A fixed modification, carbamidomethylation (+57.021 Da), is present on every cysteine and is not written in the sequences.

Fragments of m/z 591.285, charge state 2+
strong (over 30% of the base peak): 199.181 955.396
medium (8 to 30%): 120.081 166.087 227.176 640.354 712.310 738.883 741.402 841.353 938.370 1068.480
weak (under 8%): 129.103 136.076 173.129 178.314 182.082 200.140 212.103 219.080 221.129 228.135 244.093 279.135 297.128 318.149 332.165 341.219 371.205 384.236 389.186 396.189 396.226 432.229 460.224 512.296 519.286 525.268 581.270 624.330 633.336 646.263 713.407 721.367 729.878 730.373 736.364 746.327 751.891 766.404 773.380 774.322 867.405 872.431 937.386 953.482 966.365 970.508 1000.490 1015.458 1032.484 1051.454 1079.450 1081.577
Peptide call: ILNEMRDQY
Assignment confidence: 99%
Elemental formula: C50H80N14O17S | Cleavages seen: 7 of 8 | Peptide ends: one end was not made by the enzyme
Assignments:
- y7, 955.396
- a2, 199.181
- y8, 1068.480
- y5, 712.310
- y6, 841.353
- b2, 227.176
- y7-NH3, 938.370
- internal LN-CO, 200.140
- immonium Y, 136.076
- y1, 182.082
- y4, 581.270
- y8-NH3, 1051.454
- internal LN, 228.135
- internal NE, 244.093
- b3, 341.219
- b8, 1000.490
- y7-H2O, 937.386
- b7, 872.431

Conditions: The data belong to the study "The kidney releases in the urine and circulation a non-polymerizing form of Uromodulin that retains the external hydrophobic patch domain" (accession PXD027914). Sample origin: Homo sapiens. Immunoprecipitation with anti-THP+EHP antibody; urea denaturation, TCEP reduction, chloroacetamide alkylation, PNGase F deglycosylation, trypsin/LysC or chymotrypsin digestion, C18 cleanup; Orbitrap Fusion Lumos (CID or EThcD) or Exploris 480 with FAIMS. Sample details: method: Orbitrap Fusion Lumos, chymotrypsin digest, EThcD. enzyme=chymotrypsin. Peptide fragmentation: HCD.